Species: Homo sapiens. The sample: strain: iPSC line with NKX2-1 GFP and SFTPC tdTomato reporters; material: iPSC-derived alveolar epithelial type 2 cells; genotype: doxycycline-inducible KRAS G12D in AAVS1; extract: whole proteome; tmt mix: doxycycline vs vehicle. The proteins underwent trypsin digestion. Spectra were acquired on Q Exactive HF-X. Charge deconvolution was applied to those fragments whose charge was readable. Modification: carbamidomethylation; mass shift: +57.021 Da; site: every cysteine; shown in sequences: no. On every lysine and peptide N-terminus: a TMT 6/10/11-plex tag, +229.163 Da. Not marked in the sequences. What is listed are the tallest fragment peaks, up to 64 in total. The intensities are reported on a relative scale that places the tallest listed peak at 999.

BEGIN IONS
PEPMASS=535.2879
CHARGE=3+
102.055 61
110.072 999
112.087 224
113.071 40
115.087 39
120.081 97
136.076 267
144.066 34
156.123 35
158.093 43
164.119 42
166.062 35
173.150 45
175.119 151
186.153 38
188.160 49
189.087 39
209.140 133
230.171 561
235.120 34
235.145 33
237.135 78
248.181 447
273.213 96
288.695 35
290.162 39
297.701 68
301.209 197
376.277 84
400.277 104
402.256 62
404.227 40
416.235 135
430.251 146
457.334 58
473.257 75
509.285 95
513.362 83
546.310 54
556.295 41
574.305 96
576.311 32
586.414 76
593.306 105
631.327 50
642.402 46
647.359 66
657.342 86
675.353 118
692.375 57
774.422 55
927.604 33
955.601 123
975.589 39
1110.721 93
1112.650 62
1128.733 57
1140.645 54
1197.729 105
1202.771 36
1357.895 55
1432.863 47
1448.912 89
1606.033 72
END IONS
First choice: AVLEQEETAAASR (probable, 90%)
Modifications: only the fixed ones
Molecular formula: C64[13C]4H115N18[15N]O25
Theoretical neutral mass: 1602.8416 Da
Mass error: +0.2 ppm
Explained intensity: 25%
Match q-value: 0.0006
Protein match: Band 4.1-like protein 3 (EPB41L3, Q9Y2J2)
Protein positions: 912-924
Organism: Homo sapiens
Assigned peaks:
230.171  tag ion
112.087  imm. R-17
301.209  b1
175.119  y1
400.277  b2
273.213  a1
513.362  b3
102.055  imm. E
642.402  b4
158.093  y1-17
404.227  y4
576.311  y6